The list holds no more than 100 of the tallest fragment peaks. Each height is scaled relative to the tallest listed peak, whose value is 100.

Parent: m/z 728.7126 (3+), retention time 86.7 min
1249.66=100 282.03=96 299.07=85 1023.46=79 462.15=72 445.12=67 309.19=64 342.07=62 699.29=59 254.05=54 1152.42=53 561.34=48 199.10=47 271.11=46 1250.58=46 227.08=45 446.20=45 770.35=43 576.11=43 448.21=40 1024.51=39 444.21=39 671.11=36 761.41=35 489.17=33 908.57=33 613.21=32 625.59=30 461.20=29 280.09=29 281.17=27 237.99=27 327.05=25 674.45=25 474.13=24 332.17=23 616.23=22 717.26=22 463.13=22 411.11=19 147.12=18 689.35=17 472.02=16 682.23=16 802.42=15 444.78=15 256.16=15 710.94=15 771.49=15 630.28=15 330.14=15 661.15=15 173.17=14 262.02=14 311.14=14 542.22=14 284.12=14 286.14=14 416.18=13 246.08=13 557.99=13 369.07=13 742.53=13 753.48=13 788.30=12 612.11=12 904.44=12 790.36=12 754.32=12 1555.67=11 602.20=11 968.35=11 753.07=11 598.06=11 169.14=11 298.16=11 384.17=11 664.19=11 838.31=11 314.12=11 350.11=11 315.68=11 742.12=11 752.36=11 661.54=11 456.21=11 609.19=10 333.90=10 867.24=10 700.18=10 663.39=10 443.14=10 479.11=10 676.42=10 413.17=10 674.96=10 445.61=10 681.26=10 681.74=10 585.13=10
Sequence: [+57.0215]-QLYPASAFPEDFSILTTVK (65%)
Measured neutral mass: 2183.116 Da
Identified fragments: 147.12 -> y1, 246.08 -> y2, 448.21 -> y4, 561.34 -> y5, 674.45 -> y6, 761.41 -> y7, 908.57 -> y8, 1023.46 -> y9, 1152.42 -> y10, 1249.66 -> y11, 625.59 -> y11²⁺, 299.07 -> b2, 462.15 -> b3, 630.28 -> b5, 717.26 -> b6, 788.30 -> b7, 330.14 -> y3-NH3, 282.03 -> b2-NH3, 445.12 -> b3-NH3, 542.22 -> b4-NH3, 613.21 -> b5-NH3, 770.35 -> b7-H2O, 271.11 -> a2, 699.29 -> y12²⁺ or b6-H2O, 463.13 -> b3 iso1, 771.49 -> b7-H2O iso1, 1024.51 -> y9 iso1, 1250.58 -> y11 iso1

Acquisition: Enzymatic digestion was performed using trypsin. Fragment ions were generated by HCD. Fragment tolerance: 0.5 m/z.